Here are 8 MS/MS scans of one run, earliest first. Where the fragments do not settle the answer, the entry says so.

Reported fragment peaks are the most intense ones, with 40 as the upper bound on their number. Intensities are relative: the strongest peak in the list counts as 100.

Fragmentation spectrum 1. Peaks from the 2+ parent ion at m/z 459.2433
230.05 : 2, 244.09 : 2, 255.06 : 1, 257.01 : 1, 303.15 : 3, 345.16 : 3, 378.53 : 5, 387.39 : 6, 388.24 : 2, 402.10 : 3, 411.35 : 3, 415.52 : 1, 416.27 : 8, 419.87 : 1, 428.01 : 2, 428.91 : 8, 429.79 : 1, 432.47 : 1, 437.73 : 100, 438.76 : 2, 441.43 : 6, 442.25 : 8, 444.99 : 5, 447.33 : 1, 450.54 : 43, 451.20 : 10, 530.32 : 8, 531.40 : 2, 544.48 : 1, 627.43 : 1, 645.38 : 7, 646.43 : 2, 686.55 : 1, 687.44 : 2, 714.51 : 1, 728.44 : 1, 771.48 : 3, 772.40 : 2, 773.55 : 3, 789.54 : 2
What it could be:
- (+43.01)-TQDQVRK (confidence 90%)
Explained intensity: 34%; Cleavages seen: 6 of 6; Source protein: ATP-dependent Clp protease ATP-binding subunit ClpX (clpX, P50866); Organism: Bacillus subtilis; Measured neutral mass: 916.472 Da; Stretches of unproven order: none
Peak assignments: y2 303.15, y6^2 387.39, y3 402.10, p-18^2 450.54, p-17^2 451.20, y4 530.32, y4+i 531.40, y5 645.38, y5+i 646.43, b6 771.48, b6+i 772.40, y6 773.55

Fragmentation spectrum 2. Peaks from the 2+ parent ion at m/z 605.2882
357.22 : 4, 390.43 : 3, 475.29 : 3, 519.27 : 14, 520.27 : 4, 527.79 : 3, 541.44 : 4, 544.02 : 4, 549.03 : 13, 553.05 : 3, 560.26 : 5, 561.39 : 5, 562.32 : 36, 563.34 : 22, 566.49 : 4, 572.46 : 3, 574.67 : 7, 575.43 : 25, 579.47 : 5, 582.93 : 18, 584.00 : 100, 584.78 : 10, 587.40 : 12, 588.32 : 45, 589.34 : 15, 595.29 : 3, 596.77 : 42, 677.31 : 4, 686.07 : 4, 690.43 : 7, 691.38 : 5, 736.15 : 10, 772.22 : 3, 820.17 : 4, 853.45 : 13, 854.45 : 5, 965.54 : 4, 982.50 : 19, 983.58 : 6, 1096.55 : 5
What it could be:
- INEYK(+43.01)EQDK (confidence 90%)
Explained intensity: 20%; Cleavages seen: 5 of 8; Source protein: Surfactin synthase subunit 3 (srfAC, Q08787); Organism: Bacillus subtilis; Measured neutral mass: 1208.562 Da; Stretches of unproven order: E6-K9
Peak assignments: b3 357.22, y4 519.27, b4 520.27, y8^2 549.03, y5 690.43, b5 691.38, y6 853.45, y6+i 854.45, y7-17 965.54, y7 982.50, y7+i 983.58, y8 1096.55

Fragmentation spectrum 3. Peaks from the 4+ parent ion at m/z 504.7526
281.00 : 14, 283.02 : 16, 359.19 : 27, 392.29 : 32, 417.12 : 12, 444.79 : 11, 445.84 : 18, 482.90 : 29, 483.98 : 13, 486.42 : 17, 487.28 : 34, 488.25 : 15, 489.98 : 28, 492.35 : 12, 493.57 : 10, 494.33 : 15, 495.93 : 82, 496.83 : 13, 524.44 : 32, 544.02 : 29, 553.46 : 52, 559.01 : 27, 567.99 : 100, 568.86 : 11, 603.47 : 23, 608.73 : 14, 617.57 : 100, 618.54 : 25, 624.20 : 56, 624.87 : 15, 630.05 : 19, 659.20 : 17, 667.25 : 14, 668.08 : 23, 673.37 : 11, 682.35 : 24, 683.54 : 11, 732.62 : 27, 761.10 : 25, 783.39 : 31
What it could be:
- (+43.01)-NRRLFTSESVTEGHPDK (confidence 70%)
Measured neutral mass: 2014.981 Da
Peak assignments: y3 359.19, y7^2 392.29, b8^2 524.44, b14^3 or y5 553.46, b9^2 567.99, b10^2 617.57, b16^3 624.20, b11^2 668.08, y6 682.35, y6+i 683.54, b12^2 732.62, b13^2 761.10, y7 783.39

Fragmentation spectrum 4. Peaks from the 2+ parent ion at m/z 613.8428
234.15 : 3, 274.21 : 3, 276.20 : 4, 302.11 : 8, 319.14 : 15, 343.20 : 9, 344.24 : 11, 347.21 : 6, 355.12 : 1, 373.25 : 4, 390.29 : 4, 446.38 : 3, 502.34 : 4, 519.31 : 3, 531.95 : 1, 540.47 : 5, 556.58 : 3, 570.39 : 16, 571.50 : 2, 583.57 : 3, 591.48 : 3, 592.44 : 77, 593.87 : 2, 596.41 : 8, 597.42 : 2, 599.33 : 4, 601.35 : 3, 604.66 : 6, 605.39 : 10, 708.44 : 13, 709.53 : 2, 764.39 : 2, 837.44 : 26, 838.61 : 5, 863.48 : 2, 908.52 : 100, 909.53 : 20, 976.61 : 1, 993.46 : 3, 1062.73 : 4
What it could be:
- FK(+43.01)AEVYVLSK (confidence 85%)
Explained intensity: 78%; Cleavages seen: 7 of 9; Source protein: Elongation factor Tu (tuf, P33166); Organism: Bacillus subtilis; Measured neutral mass: 1225.671 Da; Stretches of unproven order: V5-Y6, S9-K10
Peak assignments: y2 234.15, b2-17 302.11, b2 319.14, y3 347.21, b3-17 373.25, b3 390.29, y4 446.38, b4-17 502.34, b4 519.31, y9^2 540.47, y5-18 591.48, y5-17 592.44, b5-17 601.35, y6 708.44, y6+i 709.53, b6-17 764.39, y7 837.44, y7+i 838.61, b7-17 863.48, y8 908.52, y8+i 909.53, b8-17 976.61, b8 993.46

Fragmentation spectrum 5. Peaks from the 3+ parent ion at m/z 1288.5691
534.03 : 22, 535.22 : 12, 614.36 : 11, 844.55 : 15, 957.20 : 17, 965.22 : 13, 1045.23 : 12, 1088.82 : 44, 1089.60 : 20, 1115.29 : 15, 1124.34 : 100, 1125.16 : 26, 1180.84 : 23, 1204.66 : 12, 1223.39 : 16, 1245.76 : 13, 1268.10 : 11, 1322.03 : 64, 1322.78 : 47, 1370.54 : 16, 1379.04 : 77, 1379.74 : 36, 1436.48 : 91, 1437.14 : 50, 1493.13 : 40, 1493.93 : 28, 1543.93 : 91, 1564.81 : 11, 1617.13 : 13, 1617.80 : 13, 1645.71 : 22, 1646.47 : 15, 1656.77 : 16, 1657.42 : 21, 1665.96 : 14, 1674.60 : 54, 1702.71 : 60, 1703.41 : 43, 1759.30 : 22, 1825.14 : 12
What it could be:
- QSMLGGGFTIDNPNAIASC(+57.02)GC(+57.02)GSSFRTATN(+0.98)AGKPEEC(+57.02) (confidence 45%)
- QSMLGGGFTIDNPN(+0.98)AIASC(+57.02)GC(+57.02)GSSFRTATNAGKPEEC(+57.02) (confidence 20%)
- QSMLGGGFTIDN(+0.98)PNAIASC(+57.02)GC(+57.02)GSSFRTATNAGKPEEC(+57.02) (confidence 5%)
The site of the modification is ambiguous.
Measured neutral mass: 3862.685 Da
Peak assignments, assuming the first: y4 534.03, b7-17 614.36, b17^2 844.55, y18^2 965.22, y19^2 1045.23, y20^2 1088.82, y21^2 1124.34, y22^2 or b35-17^3 1180.84, b12-17 1204.66, y25^2 1322.03, y26-17^2 or y26-18^2 1370.54, y26^2 1379.04, y27^2 1436.48, y28^2 1493.13, y29^2 1543.93, y30^2 1617.13, y31^2 1645.71, b33-18^2 1656.77, b33^2 1665.96, y32^2 1674.60, y33^2 1702.71, y34^2 1759.30, y35^2 1825.14

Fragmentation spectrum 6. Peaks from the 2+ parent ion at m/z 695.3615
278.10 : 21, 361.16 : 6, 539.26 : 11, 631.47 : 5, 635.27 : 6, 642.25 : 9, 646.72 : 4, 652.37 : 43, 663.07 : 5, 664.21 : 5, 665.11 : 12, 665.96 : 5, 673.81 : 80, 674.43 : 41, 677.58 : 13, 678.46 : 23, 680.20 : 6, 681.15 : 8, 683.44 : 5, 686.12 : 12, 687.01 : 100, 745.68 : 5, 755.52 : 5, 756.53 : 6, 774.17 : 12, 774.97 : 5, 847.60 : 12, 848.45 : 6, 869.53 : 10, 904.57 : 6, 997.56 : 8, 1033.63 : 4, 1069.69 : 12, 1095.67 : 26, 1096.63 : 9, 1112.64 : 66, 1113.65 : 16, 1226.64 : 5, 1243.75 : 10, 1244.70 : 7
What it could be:
- (+43.01)-SLLERLNQDMK (confidence 85%)
Explained intensity: 34%; Cleavages seen: 8 of 10; Source protein: Uncharacterized protein YqeY (yqeY, P54464); Organism: Bacillus subtilis; Measured neutral mass: 1388.708 Da; Stretches of unproven order: S1-L3
Peak assignments: y2 278.10, y5 635.27, b5 642.25, p-18^2 686.12, b6 755.52, b7 869.53, y7 904.57, b8 997.56, y8 1033.63, b9-17 1095.67, b9-17+i 1096.63, b9 1112.64, b9+i 1113.65, b10-17 1226.64, b10 1243.75, b10+i 1244.70

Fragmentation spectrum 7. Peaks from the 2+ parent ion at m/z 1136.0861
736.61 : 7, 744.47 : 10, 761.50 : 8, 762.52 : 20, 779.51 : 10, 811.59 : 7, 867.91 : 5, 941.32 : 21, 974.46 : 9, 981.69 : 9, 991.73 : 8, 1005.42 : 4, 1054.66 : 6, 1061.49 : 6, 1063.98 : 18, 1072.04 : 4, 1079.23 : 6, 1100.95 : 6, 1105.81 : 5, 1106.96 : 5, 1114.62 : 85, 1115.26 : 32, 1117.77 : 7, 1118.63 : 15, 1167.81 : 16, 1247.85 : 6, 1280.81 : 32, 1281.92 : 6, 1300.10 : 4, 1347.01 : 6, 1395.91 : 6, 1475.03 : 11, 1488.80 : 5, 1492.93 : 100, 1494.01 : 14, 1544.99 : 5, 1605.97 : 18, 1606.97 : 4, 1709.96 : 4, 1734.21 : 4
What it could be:
- (+43.01)-AFEFKLPDIGEGIHEGEIVK (confidence 85%)
Explained intensity: 56%; Cleavages seen: 10 of 19; Source protein: Dihydrolipoyllysine-residue acetyltransferase component of pyruvate dehydrogenase complex (pdhC, P21883); Organism: Bacillus subtilis; Measured neutral mass: 2270.158 Da; Stretches of unproven order: F2-E3, G10-E11, G12-I13, H14-K20
Peak assignments: b6-18 761.50, b6-17 762.52, b6 779.51, y7 811.59, y16^2 867.91, y17^2 941.32, b8-17 974.46, y9 981.69, b8 991.73, y19^2 1079.23, y11 1167.81, y12 1280.81, y12+i 1281.92, y13 1395.91, y14 1492.93, y14+i 1494.01, y15 1605.97, y15+i 1606.97, b15-17 1709.96, y16 1734.21

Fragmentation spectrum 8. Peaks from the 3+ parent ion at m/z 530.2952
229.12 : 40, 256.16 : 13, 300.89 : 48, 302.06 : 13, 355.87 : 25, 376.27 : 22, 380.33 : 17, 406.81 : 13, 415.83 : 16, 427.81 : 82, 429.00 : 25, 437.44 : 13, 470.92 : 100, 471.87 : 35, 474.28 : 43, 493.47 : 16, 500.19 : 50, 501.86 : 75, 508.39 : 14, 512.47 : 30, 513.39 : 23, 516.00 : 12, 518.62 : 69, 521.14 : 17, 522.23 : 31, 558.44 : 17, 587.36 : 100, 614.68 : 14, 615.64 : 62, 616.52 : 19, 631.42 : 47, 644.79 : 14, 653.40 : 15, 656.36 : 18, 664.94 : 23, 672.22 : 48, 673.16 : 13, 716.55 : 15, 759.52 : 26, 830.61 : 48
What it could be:
- (+57.02)-LISFLQNELNVNK (confidence 70%)
Measured neutral mass: 1587.864 Da
Peak assignments: a2 256.16, b6^2 380.33, y7-18^2 406.81, y7^2 415.83, b7^2 437.44, y4 474.28, b8^2 501.86, b9^2 558.44, y5 587.36, b10^2 615.64, b5 631.42, y11^2 653.40, b11^2 664.94, y6 716.55, b6 759.52, y7 830.61

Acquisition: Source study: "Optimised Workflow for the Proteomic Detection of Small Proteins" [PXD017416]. The material is from Bacillus subtilis subsp. subtilis str. 168. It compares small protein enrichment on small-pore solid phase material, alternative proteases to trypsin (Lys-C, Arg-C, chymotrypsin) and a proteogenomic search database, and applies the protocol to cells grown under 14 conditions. Sample conditions: strain: 168 trp+; material: cells; extract: Lys-C digest; method: LTQ Orbitrap Elite, CID. The peptides come from proteins digested with trypsin. Peptide fragmentation: CID. Low-resolution MS/MS; allow 0.5 m/z on fragment masses.